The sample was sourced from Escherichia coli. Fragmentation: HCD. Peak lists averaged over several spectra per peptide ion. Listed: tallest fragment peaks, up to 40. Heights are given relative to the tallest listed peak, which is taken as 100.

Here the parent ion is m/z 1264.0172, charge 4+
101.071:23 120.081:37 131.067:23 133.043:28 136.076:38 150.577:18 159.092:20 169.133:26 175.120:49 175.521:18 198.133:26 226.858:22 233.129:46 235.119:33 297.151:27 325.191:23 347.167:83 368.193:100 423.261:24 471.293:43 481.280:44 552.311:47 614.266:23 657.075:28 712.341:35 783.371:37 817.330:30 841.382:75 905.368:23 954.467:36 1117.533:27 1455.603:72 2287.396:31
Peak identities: [(175.120, "y1+"), (347.167, "y3+"), (817.330, "y7+"), (1455.603, "y14+"), (2287.396, "b42-H2O++"), (101.071, "a2+"), (120.081, "immonium F"), (133.043, "immonium C(cam)"), (136.076, "immonium Y"), (159.092, "immonium W")]
Proposed peptide: GAPYASDN(deam)FWQMGDTGPC(cam)GPC(cam)TEIFYDHGDHIWGGPPGSPEEDGDR [60%]